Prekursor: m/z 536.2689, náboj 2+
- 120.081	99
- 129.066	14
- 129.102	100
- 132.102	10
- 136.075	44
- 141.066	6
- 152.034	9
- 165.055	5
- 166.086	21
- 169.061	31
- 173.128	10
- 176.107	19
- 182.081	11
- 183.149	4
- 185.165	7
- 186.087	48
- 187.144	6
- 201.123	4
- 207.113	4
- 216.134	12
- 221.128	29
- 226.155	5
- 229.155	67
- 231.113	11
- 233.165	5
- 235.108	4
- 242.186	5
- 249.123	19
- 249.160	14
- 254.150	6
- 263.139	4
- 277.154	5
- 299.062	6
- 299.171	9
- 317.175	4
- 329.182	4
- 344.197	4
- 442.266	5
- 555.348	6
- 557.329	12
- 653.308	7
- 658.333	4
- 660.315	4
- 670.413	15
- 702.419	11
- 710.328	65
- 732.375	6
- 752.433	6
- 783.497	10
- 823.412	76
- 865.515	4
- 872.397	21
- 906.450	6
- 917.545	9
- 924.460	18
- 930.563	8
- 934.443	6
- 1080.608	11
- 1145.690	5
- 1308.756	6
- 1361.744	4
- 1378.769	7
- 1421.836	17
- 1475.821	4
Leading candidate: FTIGMREAF
How sure: 99%
PTMs: none; Formula: C49H74N12O13S; Theoretical neutral mass: 1070.5219 Da; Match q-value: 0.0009; From protein: Kelch-like protein 36 (KLHL36, Q8N4N3); Position in protein: 75-83; Precursor neutral mass: 1070.523 Da
Fragment matches:
- 120.081	99 [immonium F]
- 129.066	14 [unassigned]
- 129.102	100 [unassigned]
- 132.102	10 [unassigned]
- 136.075	44 [unassigned]
- 141.066	6 [unassigned]
- 152.034	9 [unassigned]
- 165.055	5 [unassigned]
- 166.086	21 [y_1]
- 169.061	31 [unassigned]
- 173.128	10 [unassigned]
- 176.107	19 [unassigned]
- 182.081	11 [unassigned]
- 183.149	4 [unassigned]
- 185.165	7 [unassigned]
- 186.087	48 [unassigned]
- 187.144	6 [unassigned]
- 201.123	4 [unassigned]
- 207.113	4 [unassigned]
- 216.134	12 [unassigned]
- 221.128	29 [a_2]
- 226.155	5 [unassigned]
- 229.155	67 [unassigned]
- 231.113	11 [b_2-H2O]
- 233.165	5 [unassigned]
- 235.108	4 [unassigned]
- 242.186	5 [unassigned]
- 249.123	19 [b_2]
- 249.160	14 [unassigned]
- 254.150	6 [unassigned]
- 263.139	4 [unassigned]
- 277.154	5 [unassigned]
- 299.062	6 [unassigned]
- 299.171	9 [unassigned]
- 317.175	4 [unassigned]
- 329.182	4 [unassigned]
- 344.197	4 [b_3-H2O]
- 442.266	5 [unassigned]
- 555.348	6 [unassigned]
- 557.329	12 [unassigned]
- 653.308	7 [y_5]
- 658.333	4 [unassigned]
- 660.315	4 [unassigned]
- 670.413	15 [unassigned]
- 702.419	11 [unassigned]
- 710.328	65 [y_6]
- 732.375	6 [unassigned]
- 752.433	6 [unassigned]
- 783.497	10 [unassigned]
- 823.412	76 [y_7]
- 865.515	4 [unassigned]
- 872.397	21 [unassigned]
- 906.450	6 [b_8]
- 917.545	9 [unassigned]
- 924.460	18 [y_8]
- 930.563	8 [unassigned]
- 934.443	6 [unassigned]
- 1080.608	11 [unassigned]
- 1145.690	5 [unassigned]
- 1308.756	6 [unassigned]
- 1361.744	4 [unassigned]
- 1378.769	7 [unassigned]
- 1421.836	17 [unassigned]
- 1475.821	4 [unassigned]

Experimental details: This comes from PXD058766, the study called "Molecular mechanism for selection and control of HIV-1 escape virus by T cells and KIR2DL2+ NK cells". Organisms in this study: Homo sapiens and Human immunodeficiency virus 1. Sample details: strain: CD4.221-C*12:02; material: B lymphoblastoid cells; treatment: HIV-1 NL4-3 PolV472A infection; genotype: virus Pol V472A mutant; time: 3 days post infection; extract: HLA class I peptides (W6/32 immunoprecipitation); fraction: even fraction pool. These peptides were analyzed without prior protease digestion. Instrument of acquisition: Q Exactive HF.